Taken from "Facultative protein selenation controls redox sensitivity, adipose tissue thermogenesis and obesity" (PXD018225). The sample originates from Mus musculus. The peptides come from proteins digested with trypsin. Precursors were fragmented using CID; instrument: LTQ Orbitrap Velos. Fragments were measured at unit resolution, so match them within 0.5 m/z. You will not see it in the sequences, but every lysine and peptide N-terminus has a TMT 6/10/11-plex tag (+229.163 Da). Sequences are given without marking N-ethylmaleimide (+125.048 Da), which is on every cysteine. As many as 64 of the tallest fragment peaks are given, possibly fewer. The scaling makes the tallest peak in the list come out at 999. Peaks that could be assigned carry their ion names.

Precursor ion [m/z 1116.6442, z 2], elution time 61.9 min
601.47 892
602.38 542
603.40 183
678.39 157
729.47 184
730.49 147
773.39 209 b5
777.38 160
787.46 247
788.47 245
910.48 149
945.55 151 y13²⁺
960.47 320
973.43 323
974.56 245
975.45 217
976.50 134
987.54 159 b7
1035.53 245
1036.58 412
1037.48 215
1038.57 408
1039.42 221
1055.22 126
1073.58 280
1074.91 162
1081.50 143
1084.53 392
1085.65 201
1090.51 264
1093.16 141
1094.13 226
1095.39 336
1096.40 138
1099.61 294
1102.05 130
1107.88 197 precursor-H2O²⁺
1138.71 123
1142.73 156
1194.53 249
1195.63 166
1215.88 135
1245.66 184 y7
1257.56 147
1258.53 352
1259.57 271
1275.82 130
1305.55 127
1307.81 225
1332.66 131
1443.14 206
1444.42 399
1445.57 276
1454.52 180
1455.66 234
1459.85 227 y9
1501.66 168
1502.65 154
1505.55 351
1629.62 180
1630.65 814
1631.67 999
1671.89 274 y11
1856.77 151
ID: ISMPDVDLNMKGPK, probability 0.90
Precursor error: +5.0 ppm
Bond coverage: 4 of 13
Protein: AHNAK nucleoprotein (Ahnak, E9Q616)
Residues: 1194-1207
Taxon: Mus musculus
Stretches of unproven order: S2-M3, P4-D5, V6-D7, L8-K14